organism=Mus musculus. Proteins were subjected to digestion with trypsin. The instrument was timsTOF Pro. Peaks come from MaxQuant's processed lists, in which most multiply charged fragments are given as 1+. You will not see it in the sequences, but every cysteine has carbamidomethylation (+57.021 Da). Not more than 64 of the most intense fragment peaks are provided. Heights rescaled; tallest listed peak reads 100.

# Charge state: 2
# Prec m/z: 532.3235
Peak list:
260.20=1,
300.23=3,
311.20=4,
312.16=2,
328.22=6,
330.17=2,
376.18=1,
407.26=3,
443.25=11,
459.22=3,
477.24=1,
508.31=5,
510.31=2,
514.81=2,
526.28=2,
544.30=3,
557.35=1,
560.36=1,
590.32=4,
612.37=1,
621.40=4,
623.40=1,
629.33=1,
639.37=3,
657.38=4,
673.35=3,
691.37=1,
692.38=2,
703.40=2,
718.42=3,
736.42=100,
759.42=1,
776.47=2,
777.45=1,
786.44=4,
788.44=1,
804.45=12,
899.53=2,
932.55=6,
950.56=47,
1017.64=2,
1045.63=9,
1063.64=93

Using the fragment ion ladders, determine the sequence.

Neutral mass 1062.632 Da (precursor m/z 532.3235, 2+).

y ions in order from the C-terminus, measured from water plus a proton (19.018):
y2 260.20: +241.18 = maybe K + L/I; order not shown
y3 407.26: +147.06 = F
y4 508.31: +101.05 = T
y5 621.40: +113.09 = L/I
y6 736.42: +115.02 = D
y? 950.56: +214.14 = maybe L/I + T; order not shown
From the final y ion to the full peptide (MH+): 113.08 = L/I

b series read N-terminus first; origin at a proton (1.007):
b? 328.22: +327.21 = an unassigned stretch
b? 443.25: +115.03 = D
b? 657.38: +214.13 = maybe L/I + T; order not shown
b? 804.45: +147.07 = F
End of the b ladder to MH+ - H2O: 241.18 = maybe K + L/I; order not shown

Reading, N- to C-terminus: L<gap 214.14>DLTF<gap 241.18> (unresolved stretches are given as masses). L stands for leucine or isoleucine, which have the same mass.

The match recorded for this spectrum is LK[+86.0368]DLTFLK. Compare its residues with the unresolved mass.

214.14 Da is K[+86.0368], whose residues add up to 214.132.
241.18 Da is LK, whose residues add up to 241.179.
Calculated mass 1062.632 Da; observed 1062.632 Da.

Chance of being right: 90%
Annotated peaks: 736.42 (y6); 950.56 (y7); 804.45 (b6); 443.25 (b3); 932.55 (y7-H2O); 328.22 (b2); 508.31 (y4); 311.20 (y5++); 786.44 (b6-H2O); 621.40 (y5); 657.38 (b5); 639.37 (b5-H2O); 300.23 (a2); 407.26 (y3); 718.42 (y6-H2O); 544.30 (internal K[+86.0368]DLT); 330.17 (internal K[+86.0368]D); 899.53 (b7-H2O); 260.20 (y2)